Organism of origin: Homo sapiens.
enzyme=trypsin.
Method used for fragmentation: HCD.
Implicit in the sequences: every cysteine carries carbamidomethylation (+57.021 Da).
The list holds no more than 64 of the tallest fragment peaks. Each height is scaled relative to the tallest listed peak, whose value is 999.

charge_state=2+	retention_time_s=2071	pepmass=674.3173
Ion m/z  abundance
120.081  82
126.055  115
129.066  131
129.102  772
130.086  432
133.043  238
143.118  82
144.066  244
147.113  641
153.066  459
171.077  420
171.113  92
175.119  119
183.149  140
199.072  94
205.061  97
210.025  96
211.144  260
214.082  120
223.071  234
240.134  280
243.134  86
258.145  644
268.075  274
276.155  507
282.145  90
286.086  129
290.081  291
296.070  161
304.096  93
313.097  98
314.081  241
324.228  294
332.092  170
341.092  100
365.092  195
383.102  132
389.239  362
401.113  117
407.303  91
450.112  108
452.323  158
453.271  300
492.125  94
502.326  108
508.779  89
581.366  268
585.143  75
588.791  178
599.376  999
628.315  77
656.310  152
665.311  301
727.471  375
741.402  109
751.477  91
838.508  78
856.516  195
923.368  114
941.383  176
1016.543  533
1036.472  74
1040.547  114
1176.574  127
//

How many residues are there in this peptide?
Number of residues: 10.

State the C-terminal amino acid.
Lysine (K)

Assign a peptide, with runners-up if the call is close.
[Acetyl]-ECCEKPLLEK [0.99]

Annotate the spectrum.
129.102 is y1-H2O, 130.086 is y1-NH3, 133.043 is immonium C(cam), 144.066 is a1, 147.113 is y1, 183.149 is internal PL-CO, 211.144 is internal PL, 243.134 is internal LE, 258.145 is y2-H2O, 276.155 is y2, 290.081 is internal CE, 304.096 is a2, 314.081 is b2-H2O, 324.228 is internal PLL, 332.092 is b2, 389.239 is y3, 450.112 is internal CCE, 452.323 is internal KPLL, 453.271 is internal PLLE, 492.125 is b3, 502.326 is y4, 508.779 is y8 2+, 581.366 is y5-H2O, 588.791 is y9 2+, 599.376 is y5, 665.311 is precursor-H2O 2+, 727.471 is y6, 838.508 is y7-H2O, 856.516 is y7, 941.383 is b7-H2O, 1016.543 is y8, 1176.574 is y9

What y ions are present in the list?
y1, y2, y3, y4, y5, y6, y7, y8 and y9.

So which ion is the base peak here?
Peak m/z 599.376 -> y5: the last 5 residues (PLLEK), charge 1+.

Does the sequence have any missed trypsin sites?
The peptide contains none.